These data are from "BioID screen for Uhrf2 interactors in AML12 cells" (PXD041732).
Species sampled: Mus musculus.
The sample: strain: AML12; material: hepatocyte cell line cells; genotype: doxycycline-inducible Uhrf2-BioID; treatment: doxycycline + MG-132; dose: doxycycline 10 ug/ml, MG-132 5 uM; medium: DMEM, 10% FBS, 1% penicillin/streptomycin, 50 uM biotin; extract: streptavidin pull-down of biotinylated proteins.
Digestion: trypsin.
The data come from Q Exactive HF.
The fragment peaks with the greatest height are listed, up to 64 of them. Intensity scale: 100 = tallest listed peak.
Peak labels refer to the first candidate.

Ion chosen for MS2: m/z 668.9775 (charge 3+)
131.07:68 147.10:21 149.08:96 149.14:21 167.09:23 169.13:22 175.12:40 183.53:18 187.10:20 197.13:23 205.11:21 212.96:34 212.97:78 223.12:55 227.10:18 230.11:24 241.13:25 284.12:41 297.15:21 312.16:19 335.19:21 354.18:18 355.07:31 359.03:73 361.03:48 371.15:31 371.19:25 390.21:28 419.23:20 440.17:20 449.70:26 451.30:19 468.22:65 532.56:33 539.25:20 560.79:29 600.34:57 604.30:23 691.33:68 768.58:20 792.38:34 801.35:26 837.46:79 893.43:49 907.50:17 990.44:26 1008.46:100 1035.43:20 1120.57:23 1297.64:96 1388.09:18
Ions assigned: 175.12 -> y1 | 312.16 -> PVD internal | 449.70 -> b8 2+ | 604.30 -> y5 | 691.33 -> y6 | 792.38 -> y7 | 801.35 -> b7 | 893.43 -> y8 | 990.44 -> y9-H2O | 1008.46 -> y9
Sequence: M[Oxidation]PDKSPEPVDTTSETQAR
Confidence: very likely
Chemical formula: C81H133N23O34S
Error: +0.0 ppm
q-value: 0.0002
Protein match: Proliferation marker protein Ki-67 (Mki67, E9PVX6)
Species: Mus musculus
Measured neutral mass: 2003.911 Da
Residues whose order the peaks leave open: M1-E7, E14-A17